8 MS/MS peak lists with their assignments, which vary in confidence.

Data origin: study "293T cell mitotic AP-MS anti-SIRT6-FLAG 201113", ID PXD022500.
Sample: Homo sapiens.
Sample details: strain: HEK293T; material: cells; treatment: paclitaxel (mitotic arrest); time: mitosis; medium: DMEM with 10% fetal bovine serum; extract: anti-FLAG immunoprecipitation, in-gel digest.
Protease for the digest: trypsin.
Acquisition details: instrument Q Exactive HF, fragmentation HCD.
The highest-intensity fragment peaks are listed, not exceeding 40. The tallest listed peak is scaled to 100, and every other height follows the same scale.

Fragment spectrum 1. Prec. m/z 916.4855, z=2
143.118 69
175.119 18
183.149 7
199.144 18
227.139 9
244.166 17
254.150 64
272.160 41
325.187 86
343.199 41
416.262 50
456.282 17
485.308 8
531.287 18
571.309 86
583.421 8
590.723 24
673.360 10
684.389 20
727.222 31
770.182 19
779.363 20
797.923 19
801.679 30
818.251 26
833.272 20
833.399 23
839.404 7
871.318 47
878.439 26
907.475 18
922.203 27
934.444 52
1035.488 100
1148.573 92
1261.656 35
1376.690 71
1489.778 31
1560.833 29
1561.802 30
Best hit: [+57.0215]-LTAIDILTTC[+57.0215]AADIQR (prob. 0.75)
Ions assigned: 1035.488 y9, 1148.573 y10, 571.309 b5, 325.187 b3-18, 1376.690 y12, 143.118 a1, 254.150 b2-18, 934.444 y8, 416.262 y3, 343.199 b3, 272.160 b2, 1261.656 y11, 1489.778 y13, 833.399 y7, 684.389 b6, 907.475 prec-18(2+), 531.287 y4, 175.119 y1, 244.166 a2, 456.282 b4, 673.360 y6

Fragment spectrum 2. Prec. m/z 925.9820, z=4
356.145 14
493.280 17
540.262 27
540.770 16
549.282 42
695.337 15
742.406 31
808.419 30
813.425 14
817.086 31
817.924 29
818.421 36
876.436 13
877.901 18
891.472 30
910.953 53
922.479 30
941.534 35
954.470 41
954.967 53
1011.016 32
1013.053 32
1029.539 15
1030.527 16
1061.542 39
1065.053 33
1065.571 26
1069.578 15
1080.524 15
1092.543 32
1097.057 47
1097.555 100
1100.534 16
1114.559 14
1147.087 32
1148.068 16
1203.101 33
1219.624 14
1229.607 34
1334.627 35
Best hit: QSKPVTTPEEIAQVATISAN[+0.9840]GDKEIGNIISDAM[+15.9949]KK (prob. 0.85)
Mods: deamidation on N20 and oxidation on M33; Theoretical neutral mass: 3699.8877 Da; Error: +3.0 ppm; Species: Homo sapiens
Ions assigned: 1097.555 b10, 954.967 y18(2+) iso1, 910.953 y17(2+), 1097.057 y21(2+), 549.282 b10(2+), 954.470 y18(2+), 1061.542 y20(2+), 818.421 y15(2+) iso1, 1065.053 y21-64(2+), 1011.016 y19(2+), 742.406 b7, 922.479 y18-64(2+), 808.419 y7, 817.924 y15(2+), 493.280 y4, 540.770 b10-17(2+), 695.337 y6, 1029.539 y20-64(2+), 1080.524 b10-17, 356.145 internal PEE

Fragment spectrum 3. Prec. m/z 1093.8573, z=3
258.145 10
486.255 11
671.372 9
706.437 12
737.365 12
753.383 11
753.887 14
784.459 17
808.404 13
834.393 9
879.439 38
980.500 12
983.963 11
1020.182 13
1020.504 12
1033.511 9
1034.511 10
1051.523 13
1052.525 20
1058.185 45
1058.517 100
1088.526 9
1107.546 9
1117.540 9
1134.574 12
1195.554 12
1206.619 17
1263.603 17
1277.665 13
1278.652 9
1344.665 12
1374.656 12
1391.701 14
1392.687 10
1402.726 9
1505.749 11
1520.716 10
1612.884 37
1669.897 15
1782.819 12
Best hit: DIKEK[+58.0055]LC[+57.0215]YVALDFEQEMAMVASSSSLEK (prob. 0.35)
Ions assigned: 1263.603 b21-17(2+), 753.887 b12(2+), 1391.701 b11, 808.404 y8, 1020.504 b16(2+), 737.365 y7, 486.255 b4, 258.145 y2-18, 1278.652 b10

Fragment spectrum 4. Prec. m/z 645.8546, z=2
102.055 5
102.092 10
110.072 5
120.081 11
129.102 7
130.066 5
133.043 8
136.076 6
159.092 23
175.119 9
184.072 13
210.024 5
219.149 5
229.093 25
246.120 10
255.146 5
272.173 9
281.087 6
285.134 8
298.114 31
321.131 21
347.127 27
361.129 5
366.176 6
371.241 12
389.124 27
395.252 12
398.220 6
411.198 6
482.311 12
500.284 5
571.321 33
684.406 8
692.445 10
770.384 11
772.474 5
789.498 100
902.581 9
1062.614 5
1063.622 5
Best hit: [+57.0215]-GNC[+57.0215]LPPLPLPR (prob. 0.70)
Ions assigned: 789.498 y7, 389.124 b3, 229.093 b2, 482.311 y4, 395.252 y7(2+), 692.445 y6, 902.581 y8, 175.119 y1, 272.173 y2, 133.043 immonium C(cam), 772.474 y7-17, 1063.622 y9 iso1, 1062.614 y9, 255.146 y2-17, 361.129 a3

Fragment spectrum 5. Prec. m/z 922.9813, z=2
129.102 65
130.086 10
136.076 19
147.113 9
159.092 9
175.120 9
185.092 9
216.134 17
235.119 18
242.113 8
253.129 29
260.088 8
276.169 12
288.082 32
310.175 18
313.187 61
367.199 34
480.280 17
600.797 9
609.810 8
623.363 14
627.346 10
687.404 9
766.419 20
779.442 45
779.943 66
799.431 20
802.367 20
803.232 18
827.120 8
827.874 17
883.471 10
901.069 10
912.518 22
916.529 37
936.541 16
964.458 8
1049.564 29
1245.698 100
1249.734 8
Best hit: [+57.0215]-DDPSKPVHLTAFLGYK (prob. 0.35); else DD[+57.0215]PSKPVHLTAFLGYK (prob. 0.20); else D[+57.0215]DPSKPVHLTAFLGYK (prob. 0.15)
Ions assigned, taking the likeliest candidate: 1245.698 y11, 779.943 y14(2+) iso1, 129.102 y1-18, 313.187 internal PSK, 779.442 y14(2+), 367.199 y3, 288.082 b2, 1049.564 y9, 912.518 y8, 799.431 y7, 136.076 immonium Y, 310.175 y2, 216.134 internal SK, 480.280 y4, 623.363 y11(2+), 130.086 y1-17, 627.346 y5, 600.797 b11-18(2+), 185.092 internal PS, 147.113 y1, 687.404 y12(2+), 260.088 a2, 609.810 b11(2+)

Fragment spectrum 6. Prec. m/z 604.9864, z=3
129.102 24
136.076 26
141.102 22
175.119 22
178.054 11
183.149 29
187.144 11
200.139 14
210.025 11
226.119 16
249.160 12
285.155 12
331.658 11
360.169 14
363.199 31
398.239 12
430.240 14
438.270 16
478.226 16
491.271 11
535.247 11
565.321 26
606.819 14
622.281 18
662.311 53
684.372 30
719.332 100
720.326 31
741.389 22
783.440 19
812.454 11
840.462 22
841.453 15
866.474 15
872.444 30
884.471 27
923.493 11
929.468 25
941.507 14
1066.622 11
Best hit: IGRIEDVTPIPSD[+57.0215]STR (prob. 0.60)
Ions assigned: 719.332 y6, 363.199 y3, 684.372 b6, 929.468 y8, 175.119 y1, 783.440 b7, 622.281 y5, 866.474 b8-18, 360.169 y6(2+), 535.247 y4, 491.271 b9(2+)

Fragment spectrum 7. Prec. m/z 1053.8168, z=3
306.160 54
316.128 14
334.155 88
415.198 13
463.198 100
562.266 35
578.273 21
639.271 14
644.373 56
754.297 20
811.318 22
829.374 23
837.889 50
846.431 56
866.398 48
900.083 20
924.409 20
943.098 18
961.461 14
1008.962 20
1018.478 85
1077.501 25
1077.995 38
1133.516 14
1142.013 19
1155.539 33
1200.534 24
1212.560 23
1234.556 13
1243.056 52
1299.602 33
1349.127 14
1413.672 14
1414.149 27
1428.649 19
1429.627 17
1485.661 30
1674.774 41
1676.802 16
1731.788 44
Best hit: FWEVISDEHGID[+57.0215]PTGTYHGDSDLQLDR (prob. 0.50); else FWEVISDEH[+57.0215]GIDPTGTYHGDSDLQLDR (prob. 0.15); else FWEVISDEHGIDPTGTYH[+57.0215]GDSDLQLDR (prob. 0.05)
Ions assigned, taking the likeliest candidate: 463.198 b3, 334.155 b2, 1018.478 y9, 644.373 y5, 846.431 y7, 306.160 a2, 1243.056 y22(2+), 837.889 y15(2+), 1674.774 y15, 1077.995 y19(2+) iso1, 562.266 b4, 1155.539 y10, 1299.602 y23(2+), 1485.661 b12, 1077.501 y19(2+), 1200.534 b10, 829.374 y15-17(2+), 578.273 y10(2+), 1008.962 y18(2+), 1142.013 y20(2+), 1133.516 y20-17(2+), 961.461 y8, 316.128 internal WE, 1349.127 y24(2+), 415.198 internal WEV

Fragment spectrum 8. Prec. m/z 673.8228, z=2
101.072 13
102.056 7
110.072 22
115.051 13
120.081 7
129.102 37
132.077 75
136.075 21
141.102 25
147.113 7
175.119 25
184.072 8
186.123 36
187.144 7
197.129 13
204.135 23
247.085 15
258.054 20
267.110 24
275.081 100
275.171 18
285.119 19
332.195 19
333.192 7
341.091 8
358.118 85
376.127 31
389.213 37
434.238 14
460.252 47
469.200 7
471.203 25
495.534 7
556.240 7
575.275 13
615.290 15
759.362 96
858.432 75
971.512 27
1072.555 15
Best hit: unknown